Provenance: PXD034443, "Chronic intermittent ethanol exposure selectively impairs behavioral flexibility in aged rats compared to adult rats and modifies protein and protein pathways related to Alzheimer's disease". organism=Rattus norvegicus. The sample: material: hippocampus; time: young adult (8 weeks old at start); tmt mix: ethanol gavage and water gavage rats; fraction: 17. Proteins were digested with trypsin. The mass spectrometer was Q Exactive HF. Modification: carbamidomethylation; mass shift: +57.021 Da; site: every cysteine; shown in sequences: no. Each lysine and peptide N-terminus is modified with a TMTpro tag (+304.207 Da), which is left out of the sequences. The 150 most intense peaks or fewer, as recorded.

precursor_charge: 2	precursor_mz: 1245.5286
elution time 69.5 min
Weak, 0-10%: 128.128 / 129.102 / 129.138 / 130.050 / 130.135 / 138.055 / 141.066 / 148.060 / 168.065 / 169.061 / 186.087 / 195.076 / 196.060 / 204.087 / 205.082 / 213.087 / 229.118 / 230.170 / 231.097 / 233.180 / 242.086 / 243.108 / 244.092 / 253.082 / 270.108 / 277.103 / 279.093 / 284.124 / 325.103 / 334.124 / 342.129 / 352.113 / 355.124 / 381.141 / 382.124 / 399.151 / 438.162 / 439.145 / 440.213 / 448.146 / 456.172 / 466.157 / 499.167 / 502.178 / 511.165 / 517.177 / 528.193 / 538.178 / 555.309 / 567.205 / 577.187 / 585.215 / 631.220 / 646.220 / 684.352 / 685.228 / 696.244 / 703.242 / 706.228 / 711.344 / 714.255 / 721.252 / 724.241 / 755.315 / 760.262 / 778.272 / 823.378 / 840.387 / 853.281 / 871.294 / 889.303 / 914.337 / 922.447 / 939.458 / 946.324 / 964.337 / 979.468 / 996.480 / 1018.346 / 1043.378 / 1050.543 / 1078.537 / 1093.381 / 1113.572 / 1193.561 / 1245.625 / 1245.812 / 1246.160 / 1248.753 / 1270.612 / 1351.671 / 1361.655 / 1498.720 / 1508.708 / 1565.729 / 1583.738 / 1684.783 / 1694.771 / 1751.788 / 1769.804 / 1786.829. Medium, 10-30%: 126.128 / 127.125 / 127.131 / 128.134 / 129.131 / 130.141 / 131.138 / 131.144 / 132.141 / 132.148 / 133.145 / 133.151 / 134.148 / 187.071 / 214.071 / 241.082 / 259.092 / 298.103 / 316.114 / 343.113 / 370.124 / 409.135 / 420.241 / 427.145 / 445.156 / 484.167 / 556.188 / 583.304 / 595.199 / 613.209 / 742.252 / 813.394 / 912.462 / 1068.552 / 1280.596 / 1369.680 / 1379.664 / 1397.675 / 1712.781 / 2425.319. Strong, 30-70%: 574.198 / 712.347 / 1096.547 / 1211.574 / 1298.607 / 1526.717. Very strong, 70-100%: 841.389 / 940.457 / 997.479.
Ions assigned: y1 +E = 148.060, y2 +E = 277.103, y3 +G = 334.124, y6 +EEE = 721.252, y7 +G = 778.272, y9 +GE = 964.337, y10 +E = 1093.381, b1 +D = 420.241, b2 +Y = 583.304, b3 +E = 712.347, b4 +E = 841.389, b5 +V = 940.457, b6 +G = 997.479, b7 +V = 1096.547, b8 +D = 1211.574, b9 +S = 1298.607, b10 +V = 1397.675, b11 +E = 1526.717, b12 +G = 1583.738, b13 +E = 1712.781, b14 +G = 1769.804, y1-H2O = 130.050, y2-H2O = 259.092, y3-H2O = 316.114, y4-H2O = 445.156, y5-H2O = 574.198, y6-H2O = 703.242, y7-H2O = 760.262, y8-H2O = 889.303, y9-H2O = 946.324, b4-H2O = 823.378, b5-H2O = 922.447, b6-H2O = 979.468, b7-H2O = 1078.537, b8-H2O = 1193.561, b9-H2O = 1280.596, b10-H2O = 1379.664, b11-H2O = 1508.708, b12-H2O = 1565.729, b13-H2O = 1694.771, b14-H2O = 1751.788, a2 = 555.309, a3 = 684.352, a4 = 813.394, a5 = 912.462, a7 = 1068.552, a9 = 1270.612, a10 = 1369.680, a11 = 1498.720, a13 = 1684.783, internal EG-H2O = 169.061, internal EG = 187.071, internal EV = 229.118, internal GEG = 244.092, reporter = 126.128, reporter = 127.125, reporter = 127.131, reporter = 128.128, reporter = 128.134, reporter = 129.131, reporter = 129.138, reporter = 130.135, reporter = 130.141, reporter = 131.138, reporter = 131.144, reporter = 132.141, reporter = 132.148, reporter = 133.145, reporter = 133.151, reporter = 134.148
Potential peptides:
#1 DYEEVGVDSVEGEGEEEGEE [99%]
Modified residues: only the fixed ones
Calculated mass: 2489.0414 Da
Error: +0.5 ppm
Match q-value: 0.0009
Precursor neutral mass: 2489.043 Da
Peptide ends: one end was not made by the enzyme
Residues whose order the peaks leave open: none